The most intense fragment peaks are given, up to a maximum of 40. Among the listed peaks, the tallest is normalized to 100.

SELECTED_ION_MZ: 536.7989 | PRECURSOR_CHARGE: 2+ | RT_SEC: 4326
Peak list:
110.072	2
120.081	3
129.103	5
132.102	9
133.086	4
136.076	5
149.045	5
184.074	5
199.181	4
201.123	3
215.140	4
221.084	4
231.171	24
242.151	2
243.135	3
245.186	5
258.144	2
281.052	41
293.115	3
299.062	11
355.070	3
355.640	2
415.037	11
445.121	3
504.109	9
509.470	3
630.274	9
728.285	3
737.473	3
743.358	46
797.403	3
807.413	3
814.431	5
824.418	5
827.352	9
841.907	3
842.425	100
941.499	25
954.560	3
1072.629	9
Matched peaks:
mz,ion
132.10,y1
231.17,y2
258.14,b2
630.27,b5
743.36,b6
842.43,b7
941.50,b8
824.42,b7-H2O
814.43,a7
Best hit: KEQEDIVVL
Probability: 99%
Also possible: none
Cleavages seen: 5 of 8; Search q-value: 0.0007; Protein: Intersectin-1 (ITSN1, Q15811); Taxon: Homo sapiens; Residues whose order the peaks leave open: K1-E2, Q3-D5

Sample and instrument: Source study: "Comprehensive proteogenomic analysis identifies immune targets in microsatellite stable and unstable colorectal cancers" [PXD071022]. The sample was sourced from Homo sapiens. Sample conditions: material: primary tumor tissue (colon); clinical group: colorectal adenocarcinoma; extract: HLA class I peptides (W6/32 immunoprecipitation). Protease: none. Spectra from Orbitrap Ascend.